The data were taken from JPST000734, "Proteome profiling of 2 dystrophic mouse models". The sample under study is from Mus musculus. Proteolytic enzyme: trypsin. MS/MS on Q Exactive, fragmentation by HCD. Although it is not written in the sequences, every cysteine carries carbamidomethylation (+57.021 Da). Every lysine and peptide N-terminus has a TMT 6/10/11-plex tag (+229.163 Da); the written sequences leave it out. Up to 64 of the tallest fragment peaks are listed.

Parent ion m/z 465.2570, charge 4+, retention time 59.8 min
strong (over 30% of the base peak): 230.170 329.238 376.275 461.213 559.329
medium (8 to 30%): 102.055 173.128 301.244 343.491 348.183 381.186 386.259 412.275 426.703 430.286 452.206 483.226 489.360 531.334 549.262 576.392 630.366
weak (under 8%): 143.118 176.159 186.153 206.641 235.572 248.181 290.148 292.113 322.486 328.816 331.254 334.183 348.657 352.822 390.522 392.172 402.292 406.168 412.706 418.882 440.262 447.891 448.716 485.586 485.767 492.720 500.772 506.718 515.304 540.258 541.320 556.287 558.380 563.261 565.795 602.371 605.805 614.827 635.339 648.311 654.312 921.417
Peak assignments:
y1 376.275
tag ion 230.170
b3 559.329
b1 329.238
b2 430.286
y2 489.360
b2-H2O 412.275
y3 576.392
imm(E) 102.055
b4 630.366
a3 531.334
a1 301.244
y7-H2O++ 556.287
b3-H2O 541.320
a4 602.371
y8++ 614.827
y3-H2O 558.380
a2 402.292
Putative IDs:
#1 VTEAVECLLSLK with a calcium ion in place of two protons (+37.947 Da) (unlocalised) 0.90
From protein: Bifunctional glutamate/proline--tRNA ligase (Eprs1, Q8CGC7)
Protein positions: 850-861